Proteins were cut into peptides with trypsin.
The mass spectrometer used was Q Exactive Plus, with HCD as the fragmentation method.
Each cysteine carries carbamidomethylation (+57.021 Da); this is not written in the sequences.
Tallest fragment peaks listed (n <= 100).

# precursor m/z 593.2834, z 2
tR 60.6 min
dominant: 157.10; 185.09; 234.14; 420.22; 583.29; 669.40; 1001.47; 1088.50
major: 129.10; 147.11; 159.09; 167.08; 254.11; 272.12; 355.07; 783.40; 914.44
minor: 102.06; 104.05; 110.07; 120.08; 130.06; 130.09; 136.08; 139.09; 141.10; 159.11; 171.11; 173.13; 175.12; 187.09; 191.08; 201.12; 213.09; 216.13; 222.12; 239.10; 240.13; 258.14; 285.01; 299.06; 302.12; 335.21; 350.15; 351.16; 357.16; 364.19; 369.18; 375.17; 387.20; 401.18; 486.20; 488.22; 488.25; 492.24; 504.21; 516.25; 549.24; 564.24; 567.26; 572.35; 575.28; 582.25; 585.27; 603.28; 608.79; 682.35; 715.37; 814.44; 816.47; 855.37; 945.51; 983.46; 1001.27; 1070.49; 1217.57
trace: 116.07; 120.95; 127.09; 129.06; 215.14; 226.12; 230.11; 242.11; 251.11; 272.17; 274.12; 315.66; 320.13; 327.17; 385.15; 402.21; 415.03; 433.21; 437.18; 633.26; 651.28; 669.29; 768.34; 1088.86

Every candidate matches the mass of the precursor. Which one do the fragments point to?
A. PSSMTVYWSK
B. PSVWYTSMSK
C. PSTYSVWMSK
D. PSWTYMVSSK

Chosen: A (PSSMTVYWSK).

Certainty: 99%
Annotated peaks: 1088.50 y9, 157.10 a2, 1001.47 y8, 185.09 b2, 234.14 y2, 583.29 y4, 420.22 y3, 254.11 b3-H2O, 129.10 y1-H2O, 783.40 y6, 272.12 b3, 159.09 W immonium, 147.11 y1, 914.44 y7, 167.08 b2-H2O, 136.08 Y immonium, 130.09 y1-NH3, 682.35 y5, 492.24 y8-H2O++, 1070.49 y9-H2O, 216.13 y2-H2O, 486.20 b5-H2O, 201.12 int(TV), 585.27 b6-H2O, 173.13 int(TV-CO), 364.19 int(TVY), 983.46 y8-H2O, 575.28 a6, 350.15 int(YW), 603.28 b6, 504.21 b5, 104.05 M immonium, 302.12 int(SMT-H2O), 320.13 int(SMT), 385.15 b4-H2O, 402.21 y3-H2O, 274.12 int(WS)